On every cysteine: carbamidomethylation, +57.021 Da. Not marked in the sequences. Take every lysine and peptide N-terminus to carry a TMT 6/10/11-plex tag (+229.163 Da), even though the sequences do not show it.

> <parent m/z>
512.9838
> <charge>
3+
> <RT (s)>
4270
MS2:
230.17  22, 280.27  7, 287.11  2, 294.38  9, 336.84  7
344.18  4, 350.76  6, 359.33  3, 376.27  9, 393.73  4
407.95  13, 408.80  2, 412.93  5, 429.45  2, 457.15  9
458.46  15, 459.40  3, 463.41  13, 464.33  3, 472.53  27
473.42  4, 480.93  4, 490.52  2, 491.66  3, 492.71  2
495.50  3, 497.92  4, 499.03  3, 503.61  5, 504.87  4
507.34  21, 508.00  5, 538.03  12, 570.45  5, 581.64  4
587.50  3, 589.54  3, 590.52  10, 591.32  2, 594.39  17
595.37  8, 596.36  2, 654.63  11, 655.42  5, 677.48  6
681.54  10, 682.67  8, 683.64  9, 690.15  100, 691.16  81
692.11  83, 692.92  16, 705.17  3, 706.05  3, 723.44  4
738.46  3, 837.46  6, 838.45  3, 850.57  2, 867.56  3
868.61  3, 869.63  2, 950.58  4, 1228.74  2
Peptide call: KINEMSK
Assignment confidence: almost certain
Next best: nothing close
Chemical formula: C59[13C]12H124N13[15N]3O18S | Monoisotopic mass: 1535.9314 Da | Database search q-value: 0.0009 | From protein: Ankycorbin (RAI14, Q9P0K7) | Order not shown by the fragments: none
Labelled peaks: 376.27 -> y1, 463.41 -> y2, 594.39 -> y3, 723.44 -> y4, 837.46 -> y5, 950.58 -> y6, 587.50 -> b1, 294.38 -> b1^2+, 407.95 -> b3^2+, 472.53 -> b4^2+, 538.03 -> b5^2+, 581.64 -> b6^2+, 683.64 -> b2-NH3, 507.34 -> p-H2O^3+, 464.33 -> y2 13C, 595.37 -> y3 13C, 838.45 -> y5 13C

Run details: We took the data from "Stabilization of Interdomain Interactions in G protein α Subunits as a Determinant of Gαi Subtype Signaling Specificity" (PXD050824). Organism of origin: Homo sapiens. Proximity-labeling proteomics compared the interaction partners of the closely related G protein subunits Gαi1 and Gαi2 to explain why Gαi1 engages targets such as PDZ-RhoGEF more strongly. Labeled proteins were digested on bead, multiplexed with TMT 11-plex and fractionated, so each run mixes all conditions. Cleaved with trypsin. Fragment spectra were generated by CID and measured on Orbitrap Fusion. Low-resolution MS/MS; allow 0.5 m/z on fragment masses.